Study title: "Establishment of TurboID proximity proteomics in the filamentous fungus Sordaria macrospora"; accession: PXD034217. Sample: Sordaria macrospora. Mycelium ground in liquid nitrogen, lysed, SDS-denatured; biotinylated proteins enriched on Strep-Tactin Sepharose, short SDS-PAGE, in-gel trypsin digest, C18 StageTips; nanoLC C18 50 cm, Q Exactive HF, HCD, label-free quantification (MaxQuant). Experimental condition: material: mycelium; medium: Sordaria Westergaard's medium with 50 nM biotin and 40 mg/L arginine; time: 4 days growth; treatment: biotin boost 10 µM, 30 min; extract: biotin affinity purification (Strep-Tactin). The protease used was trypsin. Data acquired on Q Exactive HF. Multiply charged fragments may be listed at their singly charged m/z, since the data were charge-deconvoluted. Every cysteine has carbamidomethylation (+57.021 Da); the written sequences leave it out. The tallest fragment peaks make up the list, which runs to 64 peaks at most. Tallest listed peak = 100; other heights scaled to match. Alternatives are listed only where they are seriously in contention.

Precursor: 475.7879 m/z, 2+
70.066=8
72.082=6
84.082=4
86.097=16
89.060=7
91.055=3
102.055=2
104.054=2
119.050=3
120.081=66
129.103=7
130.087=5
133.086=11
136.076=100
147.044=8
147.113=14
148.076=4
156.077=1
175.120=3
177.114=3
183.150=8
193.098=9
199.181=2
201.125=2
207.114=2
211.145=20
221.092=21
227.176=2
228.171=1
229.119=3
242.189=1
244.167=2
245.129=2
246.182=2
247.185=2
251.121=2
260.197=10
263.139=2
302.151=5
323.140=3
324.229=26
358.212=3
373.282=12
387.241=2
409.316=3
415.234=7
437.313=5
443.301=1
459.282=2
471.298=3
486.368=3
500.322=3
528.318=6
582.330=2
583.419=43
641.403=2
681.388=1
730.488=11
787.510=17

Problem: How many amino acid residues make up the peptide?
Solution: 8 amino acid residues.

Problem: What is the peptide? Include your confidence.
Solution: YGFPIIIK, probability 0.99

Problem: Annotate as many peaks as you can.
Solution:
- immonium P, 70.066
- immonium K-NH3, 84.082
- immonium L/I, 86.097
- immonium F, 120.081
- y1-H2O, 129.103
- y1-NH3, 130.087
- immonium Y, 136.076
- y1, 147.113
- int PI-CO, 183.150
- a2, 193.098
- int II-CO, 199.181
- int PI, 211.145
- b2, 221.092
- int II, 227.176
- y2-H2O, 242.189
- int FP, 245.129
- y2, 260.197
- int GFP, 302.151
- int PII, 324.229
- int FPI, 358.212
- y3, 373.282
- int GFPI, 415.234
- int PIII, 437.313
- int FPII, 471.298
- y4, 486.368
- y5, 583.419
- y6, 730.488
- y7, 787.510

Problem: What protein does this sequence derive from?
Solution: Pyruvate carboxylase (SMACR_05967, A0A8S8ZUM7), residues 174 to 181.